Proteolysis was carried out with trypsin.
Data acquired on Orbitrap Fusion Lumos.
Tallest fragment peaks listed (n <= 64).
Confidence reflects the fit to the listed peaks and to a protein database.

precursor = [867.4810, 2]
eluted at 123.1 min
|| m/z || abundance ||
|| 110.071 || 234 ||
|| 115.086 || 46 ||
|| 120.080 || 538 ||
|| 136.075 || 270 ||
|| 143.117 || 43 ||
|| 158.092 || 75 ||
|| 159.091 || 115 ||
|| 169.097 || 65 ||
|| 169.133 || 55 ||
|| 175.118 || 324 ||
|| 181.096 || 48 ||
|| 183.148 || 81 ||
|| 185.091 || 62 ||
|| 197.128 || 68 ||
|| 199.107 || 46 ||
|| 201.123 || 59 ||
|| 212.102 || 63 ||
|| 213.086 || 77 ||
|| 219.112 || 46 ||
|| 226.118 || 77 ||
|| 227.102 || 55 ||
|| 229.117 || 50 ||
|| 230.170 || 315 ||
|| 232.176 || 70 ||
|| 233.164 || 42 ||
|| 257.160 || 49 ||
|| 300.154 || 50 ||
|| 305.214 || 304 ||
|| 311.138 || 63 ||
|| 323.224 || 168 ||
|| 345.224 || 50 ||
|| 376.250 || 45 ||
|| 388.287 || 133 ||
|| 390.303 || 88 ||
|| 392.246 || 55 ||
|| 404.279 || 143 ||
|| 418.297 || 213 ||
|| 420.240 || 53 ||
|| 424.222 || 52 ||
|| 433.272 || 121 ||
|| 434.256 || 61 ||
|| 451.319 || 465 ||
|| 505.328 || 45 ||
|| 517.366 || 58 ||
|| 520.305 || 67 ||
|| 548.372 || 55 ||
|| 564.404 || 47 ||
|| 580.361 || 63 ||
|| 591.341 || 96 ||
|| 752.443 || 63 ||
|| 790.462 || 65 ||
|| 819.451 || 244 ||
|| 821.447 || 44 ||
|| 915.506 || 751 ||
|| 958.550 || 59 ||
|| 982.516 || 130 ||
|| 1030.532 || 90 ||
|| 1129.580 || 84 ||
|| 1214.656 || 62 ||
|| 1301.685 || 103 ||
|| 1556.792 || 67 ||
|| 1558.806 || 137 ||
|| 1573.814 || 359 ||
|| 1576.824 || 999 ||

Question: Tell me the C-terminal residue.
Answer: R, that is, arginine.

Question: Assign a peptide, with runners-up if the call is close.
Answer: [+304.2071]-QSALDYFLFAVR (prob. 99%)

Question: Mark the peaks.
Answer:
immonium F 120.080
immonium Y 136.075
y1-NH3 158.092
y1 175.118
y2-NH3 257.160
int ALD 300.154
tag ion 305.214
y3 345.224
int YFL 424.222
b1 433.272
b2 520.305
b3 591.341
y6 752.443
b5 819.451
y7 915.506
b6 982.516
y8 1030.532
b7 1129.580
y10 1214.656
y11 1301.685

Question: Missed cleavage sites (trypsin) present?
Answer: Zero missed sites.

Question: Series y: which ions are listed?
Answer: y1, y3, y6, y7, y8, y10 and y11.